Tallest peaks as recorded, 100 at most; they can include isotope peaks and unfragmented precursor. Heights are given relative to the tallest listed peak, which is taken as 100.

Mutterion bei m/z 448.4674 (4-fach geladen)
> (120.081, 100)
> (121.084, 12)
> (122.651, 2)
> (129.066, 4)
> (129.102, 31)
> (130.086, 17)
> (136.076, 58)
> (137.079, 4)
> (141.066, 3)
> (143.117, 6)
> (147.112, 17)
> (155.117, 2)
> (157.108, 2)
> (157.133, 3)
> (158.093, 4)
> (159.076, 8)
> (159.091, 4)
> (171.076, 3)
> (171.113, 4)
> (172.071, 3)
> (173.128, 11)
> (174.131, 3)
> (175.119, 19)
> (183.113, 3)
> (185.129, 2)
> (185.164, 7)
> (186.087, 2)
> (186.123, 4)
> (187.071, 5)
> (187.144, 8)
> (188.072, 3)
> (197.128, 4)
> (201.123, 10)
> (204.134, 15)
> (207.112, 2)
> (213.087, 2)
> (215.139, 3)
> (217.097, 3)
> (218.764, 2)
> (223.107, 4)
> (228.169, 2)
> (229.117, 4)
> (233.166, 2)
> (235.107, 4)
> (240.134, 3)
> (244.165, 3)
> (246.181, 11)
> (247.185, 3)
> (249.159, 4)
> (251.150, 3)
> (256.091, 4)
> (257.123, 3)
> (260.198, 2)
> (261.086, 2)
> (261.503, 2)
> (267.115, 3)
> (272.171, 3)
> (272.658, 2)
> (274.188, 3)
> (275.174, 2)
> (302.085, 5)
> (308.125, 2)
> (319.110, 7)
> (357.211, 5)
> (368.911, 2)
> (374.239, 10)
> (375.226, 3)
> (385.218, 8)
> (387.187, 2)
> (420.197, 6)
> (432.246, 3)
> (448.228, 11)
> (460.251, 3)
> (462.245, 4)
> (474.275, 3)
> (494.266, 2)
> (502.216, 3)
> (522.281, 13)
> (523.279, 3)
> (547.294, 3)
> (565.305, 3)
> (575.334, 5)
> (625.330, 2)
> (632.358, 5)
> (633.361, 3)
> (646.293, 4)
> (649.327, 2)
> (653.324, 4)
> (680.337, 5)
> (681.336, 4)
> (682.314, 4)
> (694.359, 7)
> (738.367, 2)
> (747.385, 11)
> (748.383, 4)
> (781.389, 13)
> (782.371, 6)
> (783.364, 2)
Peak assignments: 147.112 -> y(1), 204.134 -> y(2), 374.239 -> y(4), 385.218 -> b(3), 522.281 -> b(4), 653.324 -> b(5), 782.371 -> b(6), 420.197 -> b(7)^2, 129.102 -> y(1)-18, 130.086 -> y(1)-17, 186.123 -> y(2)-18, 357.211 -> y(4)-17, 308.125 -> int(SYG), 136.076 -> imm Y, 137.079 -> imm Y+i
Top hit: RIDHMEGEAQSYGLGK (confidence 99%)
Mods: none | Theoretical neutral mass: 1789.8417 Da | Error: -0.7 ppm | Bonds covered: 8 of 15 | Protein match: Phage shock protein A (pspA, B4EWK6) | Residues: 174-189 | Organism: Proteus mirabilis | Measured neutral mass: 1789.840 Da

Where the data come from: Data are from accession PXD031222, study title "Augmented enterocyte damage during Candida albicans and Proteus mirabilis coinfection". Species listed for the study: Candida albicans and Proteus mirabilis HI4320. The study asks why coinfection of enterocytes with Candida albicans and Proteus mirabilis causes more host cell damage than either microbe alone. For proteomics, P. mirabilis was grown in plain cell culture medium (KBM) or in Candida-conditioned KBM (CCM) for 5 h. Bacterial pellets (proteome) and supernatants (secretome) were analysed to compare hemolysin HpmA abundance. The sample: strain: HI4320; medium: KBM cell culture medium; treatment: none (unconditioned medium); time: 5 h. The digest was prepared with trypsin. Mass spectrometer: Q Exactive HF.